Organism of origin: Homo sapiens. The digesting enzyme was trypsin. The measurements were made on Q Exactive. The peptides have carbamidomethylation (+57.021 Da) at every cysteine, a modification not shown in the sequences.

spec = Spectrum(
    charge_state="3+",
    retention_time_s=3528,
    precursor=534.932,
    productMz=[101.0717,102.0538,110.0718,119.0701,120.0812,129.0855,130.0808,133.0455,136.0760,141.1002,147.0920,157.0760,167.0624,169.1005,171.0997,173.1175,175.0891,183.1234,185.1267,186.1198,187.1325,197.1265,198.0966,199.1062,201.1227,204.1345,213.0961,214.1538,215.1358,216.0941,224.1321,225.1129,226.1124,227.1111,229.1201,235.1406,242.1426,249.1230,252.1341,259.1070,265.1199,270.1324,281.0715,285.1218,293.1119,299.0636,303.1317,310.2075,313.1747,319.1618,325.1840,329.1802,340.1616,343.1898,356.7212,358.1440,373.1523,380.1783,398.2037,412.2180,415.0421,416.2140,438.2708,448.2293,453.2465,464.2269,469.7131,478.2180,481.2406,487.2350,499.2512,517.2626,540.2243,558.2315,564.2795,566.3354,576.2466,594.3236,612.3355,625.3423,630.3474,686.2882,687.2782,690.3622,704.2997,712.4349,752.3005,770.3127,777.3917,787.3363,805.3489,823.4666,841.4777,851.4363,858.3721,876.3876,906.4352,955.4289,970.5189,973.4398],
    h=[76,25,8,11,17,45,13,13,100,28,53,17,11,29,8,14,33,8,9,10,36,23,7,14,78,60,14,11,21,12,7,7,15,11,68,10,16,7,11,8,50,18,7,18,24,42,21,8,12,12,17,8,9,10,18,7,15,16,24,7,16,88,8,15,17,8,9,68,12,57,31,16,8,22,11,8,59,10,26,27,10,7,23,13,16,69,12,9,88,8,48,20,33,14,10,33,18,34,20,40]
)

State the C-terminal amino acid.
That is lysine (K).

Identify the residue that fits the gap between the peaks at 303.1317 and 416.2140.
The step is 113.0823; leucine or isoleucine (L/I) has residue mass 113.0841 and matches it.

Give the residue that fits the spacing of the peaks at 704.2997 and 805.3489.
Here the gap is 101.0492, a match for threonine (T) with its residue mass of 101.0477.

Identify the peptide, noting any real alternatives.
SSQLTLPATQCPDGK
Match confidence: 99%

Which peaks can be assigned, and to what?
101.0717 → Imm-Q
204.1345 → y2
285.1218 → b3-H2O
303.1317 → b3
319.1618 → y3
329.1802 → int(SQL)
398.2037 → b4-H2O
416.2140 → b4
478.2180 → y9-H2O 2+
499.2512 → b5-H2O
517.2626 → b5
558.2315 → y5-H2O
576.2466 → y5
612.3355 → b6-H2O
630.3474 → b6
686.2882 → y6-H2O
687.2782 → y6-NH3
704.2997 → y6
787.3363 → y7-H2O
805.3489 → y7
858.3721 → y8-H2O
876.3876 → y8
955.4289 → y9-H2O
973.4398 → y9

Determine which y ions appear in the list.
y2, y3, y5, y6, y7, y8 and y9.

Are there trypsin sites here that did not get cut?
No.

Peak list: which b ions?
b3, b4, b5 and b6.